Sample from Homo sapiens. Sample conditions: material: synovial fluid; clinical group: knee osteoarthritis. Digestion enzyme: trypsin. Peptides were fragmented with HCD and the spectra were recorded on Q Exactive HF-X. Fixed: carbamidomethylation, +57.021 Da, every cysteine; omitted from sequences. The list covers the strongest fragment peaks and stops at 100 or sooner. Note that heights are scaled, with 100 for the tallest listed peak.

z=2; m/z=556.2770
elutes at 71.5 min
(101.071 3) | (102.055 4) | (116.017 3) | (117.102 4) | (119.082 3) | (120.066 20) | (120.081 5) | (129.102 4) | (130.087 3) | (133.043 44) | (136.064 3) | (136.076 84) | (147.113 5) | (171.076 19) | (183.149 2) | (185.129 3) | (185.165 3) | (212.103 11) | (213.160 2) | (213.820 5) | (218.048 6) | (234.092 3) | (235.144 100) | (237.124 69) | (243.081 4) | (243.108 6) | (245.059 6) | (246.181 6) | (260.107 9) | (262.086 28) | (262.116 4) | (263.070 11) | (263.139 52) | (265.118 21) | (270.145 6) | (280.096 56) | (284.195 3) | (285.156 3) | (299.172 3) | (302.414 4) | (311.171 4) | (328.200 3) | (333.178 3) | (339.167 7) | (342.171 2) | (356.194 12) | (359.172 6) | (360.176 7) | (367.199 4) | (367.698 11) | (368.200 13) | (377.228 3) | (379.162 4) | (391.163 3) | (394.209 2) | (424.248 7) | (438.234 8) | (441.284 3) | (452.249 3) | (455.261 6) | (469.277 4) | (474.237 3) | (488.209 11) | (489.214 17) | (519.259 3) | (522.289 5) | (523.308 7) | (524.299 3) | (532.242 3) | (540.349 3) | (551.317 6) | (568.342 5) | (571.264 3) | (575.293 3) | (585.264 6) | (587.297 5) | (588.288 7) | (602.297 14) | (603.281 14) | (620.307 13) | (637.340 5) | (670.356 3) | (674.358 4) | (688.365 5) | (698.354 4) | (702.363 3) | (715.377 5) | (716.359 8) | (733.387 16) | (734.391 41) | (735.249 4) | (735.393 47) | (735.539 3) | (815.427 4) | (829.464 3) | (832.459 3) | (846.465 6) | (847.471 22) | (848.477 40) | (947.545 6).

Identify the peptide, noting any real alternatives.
{"TYLGNALVCT": 0.99}

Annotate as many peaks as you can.
102.06 y1-H2O, 120.07 y1, 133.04 imm. C(cam), 136.08 imm. Y, 237.12 a2, 243.11 int GNA, 262.09 y2-H2O, 265.12 b2, 280.10 y2, 284.20 int ALV, 285.16 int LGN, 299.17 int NAL, 356.19 int LGNA, 379.16 y3, 474.24 y4-H2O, 532.24 b5-NH3, 602.30 b6-H2O, 603.28 b6-NH3, 620.31 b6, 715.38 b7-H2O, 716.36 b7-NH3, 733.39 b7, 815.43 b8-NH3, 832.46 b8

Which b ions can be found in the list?
b2, b6, b7 and b8.

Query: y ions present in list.
y1, y2 and y3.